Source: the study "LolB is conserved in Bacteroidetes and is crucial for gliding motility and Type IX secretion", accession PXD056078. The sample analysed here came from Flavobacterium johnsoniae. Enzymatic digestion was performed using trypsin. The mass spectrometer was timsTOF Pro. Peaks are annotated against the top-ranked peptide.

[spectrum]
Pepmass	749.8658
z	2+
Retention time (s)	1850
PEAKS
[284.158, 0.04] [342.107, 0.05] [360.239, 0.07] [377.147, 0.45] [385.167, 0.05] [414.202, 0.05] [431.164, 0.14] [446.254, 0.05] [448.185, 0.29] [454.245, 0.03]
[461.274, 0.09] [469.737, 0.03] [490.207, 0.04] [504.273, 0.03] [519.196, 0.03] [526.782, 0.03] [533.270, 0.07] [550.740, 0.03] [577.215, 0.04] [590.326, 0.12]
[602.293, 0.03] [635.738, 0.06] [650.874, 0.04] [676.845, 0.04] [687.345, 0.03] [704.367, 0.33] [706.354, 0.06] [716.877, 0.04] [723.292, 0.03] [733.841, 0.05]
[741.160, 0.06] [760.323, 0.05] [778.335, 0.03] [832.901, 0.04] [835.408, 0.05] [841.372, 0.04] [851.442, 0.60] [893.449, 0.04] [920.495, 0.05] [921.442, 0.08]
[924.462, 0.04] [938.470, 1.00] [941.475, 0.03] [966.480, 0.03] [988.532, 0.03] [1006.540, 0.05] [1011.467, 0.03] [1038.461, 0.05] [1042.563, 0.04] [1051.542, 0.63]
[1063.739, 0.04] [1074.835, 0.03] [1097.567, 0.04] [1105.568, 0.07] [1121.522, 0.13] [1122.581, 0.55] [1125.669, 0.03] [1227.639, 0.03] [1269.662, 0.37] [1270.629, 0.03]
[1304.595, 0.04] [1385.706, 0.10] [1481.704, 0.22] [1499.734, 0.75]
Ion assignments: y2 +K[Carbamidomethyl]R at 360.239; y3 +T at 461.274; y4 +E at 590.326; y5 +N at 704.367; y6 +F at 851.442; y7 +S at 938.470; y7++ at 469.737; y8 +L at 1051.542; y9 +A at 1122.581; y10 +F at 1269.662; b3 +NDF at 377.147; b4 +A at 448.185; b9 at 1038.461; y5-NH3 at 687.345; y7-NH3 at 921.442; y9-NH3 at 1105.568; b4-NH3 at 431.164; b7-NH3 at 778.335
Sequence: NDFALSFNETK[Carbamidomethyl]R - more likely than not
Observed mass: 1497.717 Da